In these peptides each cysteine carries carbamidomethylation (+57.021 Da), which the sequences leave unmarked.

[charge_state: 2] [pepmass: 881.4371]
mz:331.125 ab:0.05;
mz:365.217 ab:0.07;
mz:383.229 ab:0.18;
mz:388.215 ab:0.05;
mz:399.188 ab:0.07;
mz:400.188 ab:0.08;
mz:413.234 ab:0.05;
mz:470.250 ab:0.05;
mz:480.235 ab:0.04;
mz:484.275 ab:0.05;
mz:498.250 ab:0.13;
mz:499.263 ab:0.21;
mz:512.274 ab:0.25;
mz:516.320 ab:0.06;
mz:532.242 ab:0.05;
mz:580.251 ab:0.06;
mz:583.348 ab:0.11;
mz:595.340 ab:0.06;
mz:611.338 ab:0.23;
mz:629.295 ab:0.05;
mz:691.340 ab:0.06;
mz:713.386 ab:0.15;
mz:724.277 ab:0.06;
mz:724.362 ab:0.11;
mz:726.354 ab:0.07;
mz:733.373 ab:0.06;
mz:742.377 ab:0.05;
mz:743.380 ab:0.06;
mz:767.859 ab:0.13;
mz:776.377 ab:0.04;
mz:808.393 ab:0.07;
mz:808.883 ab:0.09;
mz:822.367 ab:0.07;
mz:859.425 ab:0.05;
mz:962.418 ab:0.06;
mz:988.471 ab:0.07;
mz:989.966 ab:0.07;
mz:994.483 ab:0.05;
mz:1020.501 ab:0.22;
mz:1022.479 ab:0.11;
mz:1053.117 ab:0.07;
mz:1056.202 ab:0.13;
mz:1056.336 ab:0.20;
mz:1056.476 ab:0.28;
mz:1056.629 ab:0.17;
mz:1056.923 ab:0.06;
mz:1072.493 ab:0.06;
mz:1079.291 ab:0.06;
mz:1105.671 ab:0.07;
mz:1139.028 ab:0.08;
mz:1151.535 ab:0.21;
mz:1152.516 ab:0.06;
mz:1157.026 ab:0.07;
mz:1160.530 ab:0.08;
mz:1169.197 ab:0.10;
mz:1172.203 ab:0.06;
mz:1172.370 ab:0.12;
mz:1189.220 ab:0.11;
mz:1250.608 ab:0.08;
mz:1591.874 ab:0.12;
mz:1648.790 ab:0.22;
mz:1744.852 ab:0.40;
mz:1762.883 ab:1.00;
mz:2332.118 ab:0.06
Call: LPTAEVMFCTLNTHK
ID confidence: confident, 99%
PTMs: only the fixed ones; Formula: C77H124N20O23S2; Precursor error: +0.4 ppm; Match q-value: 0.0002; Source protein: PDZ domain-containing protein GIPC1 (GIPC1, O14908); Protein's organism: Homo sapiens; Measured neutral mass: 1760.860 Da
Peak annotations: 365.22 -> b4-H2O, 383.23 -> b4, 399.19 -> int PTAE, 484.28 -> a5, 499.26 -> y4, 512.27 -> b5, 583.35 -> a6, 611.34 -> b6, 629.30 -> int PTAEVM, 713.39 -> y6, 724.36 -> b7-H2O, 742.38 -> b7, 767.86 -> y13-NH3^2, 776.38 -> y13^2, 808.39 -> b14^2, 1020.50 -> y8, 1151.54 -> y9, 1250.61 -> y10, 1648.79 -> y14

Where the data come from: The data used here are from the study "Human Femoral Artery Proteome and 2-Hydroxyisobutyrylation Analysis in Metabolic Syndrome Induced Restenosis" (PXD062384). Sample origin: Homo sapiens. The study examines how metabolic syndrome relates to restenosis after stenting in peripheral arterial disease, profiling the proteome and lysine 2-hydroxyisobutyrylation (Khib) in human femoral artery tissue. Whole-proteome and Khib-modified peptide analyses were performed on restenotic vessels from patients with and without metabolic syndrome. The digest was prepared with trypsin. Instrument of acquisition: timsTOF Pro. The software merged each recognised isotope cluster into one peak at charge 1.